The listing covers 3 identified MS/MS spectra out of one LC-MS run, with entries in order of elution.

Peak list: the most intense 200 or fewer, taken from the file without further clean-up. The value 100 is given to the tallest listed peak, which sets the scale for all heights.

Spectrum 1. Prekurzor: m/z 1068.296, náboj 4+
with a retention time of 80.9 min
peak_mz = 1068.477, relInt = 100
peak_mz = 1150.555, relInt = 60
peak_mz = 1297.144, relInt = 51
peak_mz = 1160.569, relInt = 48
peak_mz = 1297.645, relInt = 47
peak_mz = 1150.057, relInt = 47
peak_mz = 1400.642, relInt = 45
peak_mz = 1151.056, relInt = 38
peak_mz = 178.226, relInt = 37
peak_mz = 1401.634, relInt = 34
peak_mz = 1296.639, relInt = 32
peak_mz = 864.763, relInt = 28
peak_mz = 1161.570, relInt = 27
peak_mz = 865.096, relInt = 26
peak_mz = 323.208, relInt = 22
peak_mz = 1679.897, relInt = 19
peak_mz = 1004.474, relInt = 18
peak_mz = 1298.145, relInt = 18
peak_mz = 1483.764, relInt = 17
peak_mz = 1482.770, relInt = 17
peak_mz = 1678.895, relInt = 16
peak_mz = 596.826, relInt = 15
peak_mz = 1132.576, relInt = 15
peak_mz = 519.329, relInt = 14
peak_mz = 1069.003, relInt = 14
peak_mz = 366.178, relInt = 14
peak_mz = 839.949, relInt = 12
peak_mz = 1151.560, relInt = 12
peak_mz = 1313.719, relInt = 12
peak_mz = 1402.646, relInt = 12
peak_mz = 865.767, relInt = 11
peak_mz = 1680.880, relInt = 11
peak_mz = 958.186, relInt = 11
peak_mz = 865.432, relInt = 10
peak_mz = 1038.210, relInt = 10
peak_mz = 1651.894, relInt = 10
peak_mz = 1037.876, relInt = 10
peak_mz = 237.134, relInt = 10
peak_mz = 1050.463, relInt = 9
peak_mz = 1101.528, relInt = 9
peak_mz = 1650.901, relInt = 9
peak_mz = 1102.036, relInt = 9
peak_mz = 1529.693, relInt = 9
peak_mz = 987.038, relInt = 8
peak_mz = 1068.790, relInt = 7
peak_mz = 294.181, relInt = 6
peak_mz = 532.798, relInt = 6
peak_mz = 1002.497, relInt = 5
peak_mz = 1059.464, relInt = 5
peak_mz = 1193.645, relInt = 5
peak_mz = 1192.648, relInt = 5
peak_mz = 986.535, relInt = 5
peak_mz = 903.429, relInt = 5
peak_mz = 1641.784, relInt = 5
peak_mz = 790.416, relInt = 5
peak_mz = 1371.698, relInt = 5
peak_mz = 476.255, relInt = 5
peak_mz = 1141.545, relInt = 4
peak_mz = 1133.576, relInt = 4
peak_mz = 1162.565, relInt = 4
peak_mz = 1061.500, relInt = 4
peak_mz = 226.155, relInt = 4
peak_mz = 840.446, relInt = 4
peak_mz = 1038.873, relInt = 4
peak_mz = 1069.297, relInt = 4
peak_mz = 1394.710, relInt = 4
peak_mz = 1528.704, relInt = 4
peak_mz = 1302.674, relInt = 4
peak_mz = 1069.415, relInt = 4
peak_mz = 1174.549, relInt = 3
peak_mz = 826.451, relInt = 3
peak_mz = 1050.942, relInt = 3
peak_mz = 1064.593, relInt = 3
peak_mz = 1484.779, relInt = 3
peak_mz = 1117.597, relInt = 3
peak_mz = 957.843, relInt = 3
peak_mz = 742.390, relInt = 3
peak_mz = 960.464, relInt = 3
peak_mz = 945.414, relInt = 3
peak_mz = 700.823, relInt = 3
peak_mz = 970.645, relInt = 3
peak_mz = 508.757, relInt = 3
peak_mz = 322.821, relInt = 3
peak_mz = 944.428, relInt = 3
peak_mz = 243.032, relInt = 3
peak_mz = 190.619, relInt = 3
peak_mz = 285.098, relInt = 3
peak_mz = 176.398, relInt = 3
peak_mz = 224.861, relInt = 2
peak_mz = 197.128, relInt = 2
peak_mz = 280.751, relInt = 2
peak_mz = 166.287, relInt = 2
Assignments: 903.429 -> y9, 1002.497 -> y10, 1174.549 -> y12, 1400.642 -> y14, 700.823 -> y14^2+, 1528.704 -> y15, 1641.784 -> y16, 1004.474 -> y19^2+, 1101.528 -> y21^2+, 1150.057 -> y22^2+, 1296.639 -> y25^2+, 864.763 -> y25^3+, 1394.710 -> y27^2+, 237.134 -> b2, 366.178 -> b3, 960.464 -> b8, 1061.500 -> b9, 1160.569 -> b10, 1482.770 -> b13, 790.416 -> b14^2+, 1678.895 -> b15, 839.949 -> b15^2+, 986.535 -> b18^2+, 1141.545 -> y22-17^2+, 1132.576 -> a10, 1650.901 -> a15, 197.128 -> int(VP), 226.155 -> int(PK), 294.181 -> int(VPP), 323.208 -> int(PPK), 519.329 -> int(PPKPV), 840.446 -> b15^2+ 13C, 865.096 -> y25^3+ 13C, 865.432 -> y25^3+ 13C2, 865.767 -> y25^3+ 13C3, 987.038 -> b18^2+ 13C, 1102.036 -> y21^2+ 13C, 1133.576 -> a10 13C, 1150.555 -> y22^2+ 13C, 1151.056 -> y22^2+ 13C2, 1151.560 -> y22^2+ 13C3, 1161.570 -> b10 13C, 1162.565 -> b10 13C2, 1297.144 -> y25^2+ 13C, 1297.645 -> y25^2+ 13C2, 1298.145 -> y25^2+ 13C3, 1401.634 -> y14 13C, 1402.646 -> y14 13C2, 1483.764 -> b13 13C, 1484.779 -> b13 13C2, 1651.894 -> a15 13C, 1679.897 -> b15 13C
Best hit: VHEPPREDTVPPKPVPPVPPPTQHLQPEGDVSQQSGGSPR - fairly confident, 90%

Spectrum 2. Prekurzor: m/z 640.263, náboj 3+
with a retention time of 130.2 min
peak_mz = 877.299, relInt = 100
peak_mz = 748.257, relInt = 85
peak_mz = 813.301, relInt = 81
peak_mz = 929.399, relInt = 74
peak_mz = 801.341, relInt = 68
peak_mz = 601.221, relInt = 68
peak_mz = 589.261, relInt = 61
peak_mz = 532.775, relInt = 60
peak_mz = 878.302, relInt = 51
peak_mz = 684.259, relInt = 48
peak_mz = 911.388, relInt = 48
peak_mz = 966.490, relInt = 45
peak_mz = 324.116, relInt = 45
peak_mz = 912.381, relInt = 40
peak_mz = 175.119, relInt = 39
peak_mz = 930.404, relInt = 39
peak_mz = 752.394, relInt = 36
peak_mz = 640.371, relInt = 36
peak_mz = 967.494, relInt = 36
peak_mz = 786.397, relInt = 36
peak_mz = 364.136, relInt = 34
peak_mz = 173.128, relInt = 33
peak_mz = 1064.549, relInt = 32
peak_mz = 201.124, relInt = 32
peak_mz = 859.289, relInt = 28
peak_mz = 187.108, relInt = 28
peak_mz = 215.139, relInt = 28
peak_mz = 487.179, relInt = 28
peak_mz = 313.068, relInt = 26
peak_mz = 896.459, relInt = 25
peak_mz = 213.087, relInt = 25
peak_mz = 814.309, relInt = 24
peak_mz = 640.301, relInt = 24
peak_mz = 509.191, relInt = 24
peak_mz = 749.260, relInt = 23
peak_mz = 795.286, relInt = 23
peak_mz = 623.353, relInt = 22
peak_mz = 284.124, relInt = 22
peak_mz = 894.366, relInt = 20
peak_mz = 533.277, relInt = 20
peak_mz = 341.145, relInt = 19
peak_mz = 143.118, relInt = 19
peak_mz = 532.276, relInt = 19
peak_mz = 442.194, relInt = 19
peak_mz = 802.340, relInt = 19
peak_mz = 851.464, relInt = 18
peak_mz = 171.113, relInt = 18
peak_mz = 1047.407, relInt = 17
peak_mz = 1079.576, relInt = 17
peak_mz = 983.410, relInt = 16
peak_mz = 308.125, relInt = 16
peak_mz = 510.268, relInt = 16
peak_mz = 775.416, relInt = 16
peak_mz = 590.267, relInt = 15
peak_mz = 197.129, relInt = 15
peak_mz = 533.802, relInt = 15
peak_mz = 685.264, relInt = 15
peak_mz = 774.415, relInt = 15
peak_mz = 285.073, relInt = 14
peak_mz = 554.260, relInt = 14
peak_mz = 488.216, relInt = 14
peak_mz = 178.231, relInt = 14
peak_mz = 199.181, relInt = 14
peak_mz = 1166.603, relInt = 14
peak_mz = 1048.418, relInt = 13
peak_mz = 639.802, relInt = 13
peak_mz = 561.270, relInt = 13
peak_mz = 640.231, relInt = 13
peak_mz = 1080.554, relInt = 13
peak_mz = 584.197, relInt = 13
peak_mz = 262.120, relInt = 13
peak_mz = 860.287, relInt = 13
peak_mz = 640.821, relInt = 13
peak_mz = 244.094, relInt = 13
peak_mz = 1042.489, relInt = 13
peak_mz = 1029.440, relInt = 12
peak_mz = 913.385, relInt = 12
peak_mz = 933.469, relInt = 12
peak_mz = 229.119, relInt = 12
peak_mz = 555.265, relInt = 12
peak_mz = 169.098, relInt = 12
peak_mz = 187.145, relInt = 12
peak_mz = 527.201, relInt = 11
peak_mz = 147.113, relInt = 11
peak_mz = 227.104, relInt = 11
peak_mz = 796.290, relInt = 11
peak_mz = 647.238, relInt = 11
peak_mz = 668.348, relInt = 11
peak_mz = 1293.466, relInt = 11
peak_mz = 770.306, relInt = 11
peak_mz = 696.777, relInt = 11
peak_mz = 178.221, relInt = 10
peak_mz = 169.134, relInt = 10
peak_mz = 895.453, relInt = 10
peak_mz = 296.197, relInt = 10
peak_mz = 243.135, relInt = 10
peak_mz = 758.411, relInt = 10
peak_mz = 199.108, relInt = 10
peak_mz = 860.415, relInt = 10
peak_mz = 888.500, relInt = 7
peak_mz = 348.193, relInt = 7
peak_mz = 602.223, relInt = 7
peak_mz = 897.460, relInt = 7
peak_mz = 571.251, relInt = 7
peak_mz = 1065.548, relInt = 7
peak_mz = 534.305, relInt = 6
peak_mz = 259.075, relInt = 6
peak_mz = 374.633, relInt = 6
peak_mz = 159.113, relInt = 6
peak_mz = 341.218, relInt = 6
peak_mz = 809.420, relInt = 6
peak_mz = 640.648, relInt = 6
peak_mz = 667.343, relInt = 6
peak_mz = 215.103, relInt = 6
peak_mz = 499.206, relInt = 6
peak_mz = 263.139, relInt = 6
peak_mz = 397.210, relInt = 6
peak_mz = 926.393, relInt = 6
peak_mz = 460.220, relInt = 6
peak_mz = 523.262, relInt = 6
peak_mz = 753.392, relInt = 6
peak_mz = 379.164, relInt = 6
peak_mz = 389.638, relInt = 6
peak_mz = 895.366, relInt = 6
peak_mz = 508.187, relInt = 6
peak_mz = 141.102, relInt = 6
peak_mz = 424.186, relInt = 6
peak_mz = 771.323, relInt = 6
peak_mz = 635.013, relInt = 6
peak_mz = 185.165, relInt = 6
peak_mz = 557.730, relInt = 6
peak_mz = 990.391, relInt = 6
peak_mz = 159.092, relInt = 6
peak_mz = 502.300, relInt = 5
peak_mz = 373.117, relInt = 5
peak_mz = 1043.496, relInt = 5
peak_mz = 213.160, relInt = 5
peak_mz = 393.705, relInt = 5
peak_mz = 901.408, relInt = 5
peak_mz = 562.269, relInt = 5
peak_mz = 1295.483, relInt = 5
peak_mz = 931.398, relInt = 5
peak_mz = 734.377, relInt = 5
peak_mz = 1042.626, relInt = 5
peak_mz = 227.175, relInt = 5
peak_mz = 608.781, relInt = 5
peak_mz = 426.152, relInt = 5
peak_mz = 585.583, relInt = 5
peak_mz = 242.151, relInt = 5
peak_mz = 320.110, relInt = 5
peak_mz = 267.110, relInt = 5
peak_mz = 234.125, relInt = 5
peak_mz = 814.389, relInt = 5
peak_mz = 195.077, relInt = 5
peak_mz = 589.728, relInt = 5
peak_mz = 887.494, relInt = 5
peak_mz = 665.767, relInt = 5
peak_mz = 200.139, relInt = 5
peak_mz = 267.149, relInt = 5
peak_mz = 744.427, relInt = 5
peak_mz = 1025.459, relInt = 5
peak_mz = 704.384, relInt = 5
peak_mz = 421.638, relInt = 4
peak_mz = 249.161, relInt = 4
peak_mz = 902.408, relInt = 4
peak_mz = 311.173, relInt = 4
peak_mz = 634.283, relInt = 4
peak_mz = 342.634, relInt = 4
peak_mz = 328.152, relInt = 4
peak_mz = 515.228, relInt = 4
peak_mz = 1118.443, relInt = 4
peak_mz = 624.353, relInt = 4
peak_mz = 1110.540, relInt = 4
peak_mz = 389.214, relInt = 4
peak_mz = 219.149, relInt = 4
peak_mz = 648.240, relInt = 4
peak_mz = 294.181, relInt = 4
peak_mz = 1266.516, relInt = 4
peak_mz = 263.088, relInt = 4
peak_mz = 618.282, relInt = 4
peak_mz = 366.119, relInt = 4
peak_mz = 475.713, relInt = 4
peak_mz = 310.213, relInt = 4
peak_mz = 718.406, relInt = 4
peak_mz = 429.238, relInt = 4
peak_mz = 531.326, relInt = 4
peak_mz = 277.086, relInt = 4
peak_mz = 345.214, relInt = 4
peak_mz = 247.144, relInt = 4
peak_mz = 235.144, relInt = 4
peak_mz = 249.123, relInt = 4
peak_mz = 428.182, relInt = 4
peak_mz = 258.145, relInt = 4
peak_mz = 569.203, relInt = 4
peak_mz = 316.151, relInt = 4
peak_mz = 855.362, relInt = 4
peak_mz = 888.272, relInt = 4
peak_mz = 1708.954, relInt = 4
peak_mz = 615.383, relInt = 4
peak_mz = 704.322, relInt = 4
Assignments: 175.119 -> y1, 324.116 -> y2, 487.179 -> y3, 244.094 -> y3^2+, 601.221 -> y4, 748.257 -> y5, 374.633 -> y5^2+, 877.299 -> y6, 990.391 -> y7, 1047.407 -> y8, 1118.443 -> y9, 665.767 -> y11^2+, 199.108 -> b2, 328.152 -> b3, 442.194 -> b4, 589.261 -> b5, 801.341 -> b7, 929.399 -> b9, 1042.489 -> b10, 584.197 -> y4-17, 684.259 -> y5-64, 342.634 -> y5-64^2+, 366.119 -> y5-17^2+, 813.301 -> y6-64, 859.289 -> y6-18, 983.410 -> y8-64, 1266.516 -> y11-64, 424.186 -> b4-18, 571.251 -> b5-18, 911.388 -> b9-18, 1025.459 -> b10-17, 171.113 -> a2, 561.270 -> a5, 901.408 -> a9, 242.151 -> int(AGL), 284.124 -> int(PDA), 341.145 -> int(PEN), 488.216 -> int(PENF), 562.269 -> a5 13C, 590.267 -> b5 13C, 602.223 -> y4 13C, 685.264 -> y5-64 13C, 749.260 -> y5 13C, 802.340 -> b7 13C, 814.309 -> y6-64 13C, 860.287 -> y6-18 13C, 878.302 -> y6 13C, 902.408 -> a9 13C, 930.404 -> b9 13C, 1043.496 -> b10 13C, 1048.418 -> y8 13C
Best hit: TPENFPDAGLEM(ox)NYC(mmts)R - confident, 99%

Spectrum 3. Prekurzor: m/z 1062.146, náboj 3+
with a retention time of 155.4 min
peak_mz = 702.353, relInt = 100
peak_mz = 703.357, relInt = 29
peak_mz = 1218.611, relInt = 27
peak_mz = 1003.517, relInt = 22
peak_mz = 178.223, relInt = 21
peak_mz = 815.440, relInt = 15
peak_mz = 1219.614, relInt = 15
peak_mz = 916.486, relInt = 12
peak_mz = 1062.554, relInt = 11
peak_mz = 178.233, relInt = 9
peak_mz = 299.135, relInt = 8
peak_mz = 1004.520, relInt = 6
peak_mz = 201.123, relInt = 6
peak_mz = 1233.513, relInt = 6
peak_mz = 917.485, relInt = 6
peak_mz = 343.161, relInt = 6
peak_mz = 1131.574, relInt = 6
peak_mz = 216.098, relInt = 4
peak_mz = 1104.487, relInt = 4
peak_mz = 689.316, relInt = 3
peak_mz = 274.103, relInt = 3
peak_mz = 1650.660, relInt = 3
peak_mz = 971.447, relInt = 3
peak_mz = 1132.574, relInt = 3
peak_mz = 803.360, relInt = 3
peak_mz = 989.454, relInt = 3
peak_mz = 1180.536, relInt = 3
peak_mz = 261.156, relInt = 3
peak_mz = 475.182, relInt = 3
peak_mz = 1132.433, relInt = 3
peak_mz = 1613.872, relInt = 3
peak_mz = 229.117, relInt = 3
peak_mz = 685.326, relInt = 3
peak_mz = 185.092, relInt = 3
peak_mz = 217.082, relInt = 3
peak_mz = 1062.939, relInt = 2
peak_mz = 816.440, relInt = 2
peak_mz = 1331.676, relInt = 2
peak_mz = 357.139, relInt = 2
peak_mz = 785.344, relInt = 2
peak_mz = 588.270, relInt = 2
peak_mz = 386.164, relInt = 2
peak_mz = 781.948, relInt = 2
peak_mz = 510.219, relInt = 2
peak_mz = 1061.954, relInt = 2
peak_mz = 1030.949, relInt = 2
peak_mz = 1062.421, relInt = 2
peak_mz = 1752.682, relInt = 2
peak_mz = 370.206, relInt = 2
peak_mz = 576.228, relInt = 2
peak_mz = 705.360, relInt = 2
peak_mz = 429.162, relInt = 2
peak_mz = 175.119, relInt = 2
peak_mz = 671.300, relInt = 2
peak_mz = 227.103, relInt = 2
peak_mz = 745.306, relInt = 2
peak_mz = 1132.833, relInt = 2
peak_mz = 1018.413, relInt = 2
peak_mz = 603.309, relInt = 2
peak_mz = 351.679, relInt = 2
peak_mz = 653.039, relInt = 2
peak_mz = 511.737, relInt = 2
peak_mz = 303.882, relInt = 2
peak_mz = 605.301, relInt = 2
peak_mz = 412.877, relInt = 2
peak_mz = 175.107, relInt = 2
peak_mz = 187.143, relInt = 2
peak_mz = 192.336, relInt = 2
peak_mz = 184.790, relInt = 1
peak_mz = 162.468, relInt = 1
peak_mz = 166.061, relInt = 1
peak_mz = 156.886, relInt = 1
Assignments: 175.119 -> y1, 605.301 -> y5, 702.353 -> y6, 351.679 -> y6^2+, 815.440 -> y7, 916.486 -> y8, 1003.517 -> y9, 1131.574 -> y10, 1218.611 -> y11, 1331.676 -> y12, 429.162 -> b4, 576.228 -> b5, 689.316 -> b6, 803.360 -> b7, 989.454 -> b9, 1104.487 -> b10, 1233.513 -> b11, 1752.682 -> b16, 588.270 -> y5-17, 685.326 -> y6-17, 343.161 -> y6-17^2+, 671.300 -> b6-18, 785.344 -> b7-18, 971.447 -> b9-18, 185.092 -> int(PS), 201.123 -> int(IS), 216.098 -> int(SQ), 217.082 -> int(DT), 274.103 -> int(DTG), 475.182 -> int(PDDF), 703.357 -> y6 13C, 816.440 -> y7 13C, 917.485 -> y8 13C, 1004.520 -> y9 13C, 1132.574 -> y10 13C, 1219.614 -> y11 13C
Best hit: TPDDFLNSVDEMDTGDTISQSTLPSQQSR - confident, 99%

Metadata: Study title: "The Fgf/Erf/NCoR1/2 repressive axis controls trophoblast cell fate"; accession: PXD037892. The biological material was derived from Mus musculus. Anti-FLAG M2 co-immunoprecipitation from nuclear extracts of Tbl1x-3xFlag trophoblast stem cells; on-bead trypsin/LysC digestion; nano RSLC coupled to Orbitrap Fusion Lumos or Q Exactive HF. Digestion was done with trypsin. Fragmentation method: HCD.